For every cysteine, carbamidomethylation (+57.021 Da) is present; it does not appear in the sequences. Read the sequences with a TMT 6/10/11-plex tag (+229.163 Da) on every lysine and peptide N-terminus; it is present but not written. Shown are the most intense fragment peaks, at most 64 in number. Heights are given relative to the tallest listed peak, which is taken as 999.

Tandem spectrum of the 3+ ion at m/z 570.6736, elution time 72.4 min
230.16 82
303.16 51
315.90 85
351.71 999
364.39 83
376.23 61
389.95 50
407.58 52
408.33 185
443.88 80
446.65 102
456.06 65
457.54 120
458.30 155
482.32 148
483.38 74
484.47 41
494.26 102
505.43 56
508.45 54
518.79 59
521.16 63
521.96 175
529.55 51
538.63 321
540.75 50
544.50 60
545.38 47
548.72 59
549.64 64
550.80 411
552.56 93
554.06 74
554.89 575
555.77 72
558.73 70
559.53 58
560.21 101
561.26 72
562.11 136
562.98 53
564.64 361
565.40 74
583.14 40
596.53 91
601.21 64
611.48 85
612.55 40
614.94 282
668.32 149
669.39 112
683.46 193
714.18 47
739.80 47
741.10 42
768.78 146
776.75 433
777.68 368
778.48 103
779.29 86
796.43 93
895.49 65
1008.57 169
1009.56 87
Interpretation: KDLVQGEHLGR, probability 99%
PTMs: only the fixed ones | Formula: C69[13C]8H130N20[15N]2O21 | Calculated monoisotopic mass: 1708.9990 Da | Mass error: -0.0 ppm | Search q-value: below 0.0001 | Protein's organism: Homo sapiens | Stretches of unproven order: K1-D2, L9-G10
Assigned peaks:
351.71 b2(2+)
408.33 b3(2+)
458.30 b4(2+)
482.32 y4
521.96 b5(2+)
550.80 b6(2+)
564.64 precursor-18(3+)
611.48 y5
612.55 y5+i
614.94 b7(2+)
668.32 y6
683.46 b8(2+)
768.78 b10(2+)
796.43 y7
895.49 y8
1008.57 y9
1009.56 y9+i

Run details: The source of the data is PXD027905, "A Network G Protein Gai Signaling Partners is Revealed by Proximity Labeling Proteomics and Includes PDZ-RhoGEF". The sample was sourced from Homo sapiens. The enzyme used for digestion was trypsin. Instrument = Orbitrap Fusion; fragmentation = CID. Fragment tolerance: 0.5 m/z.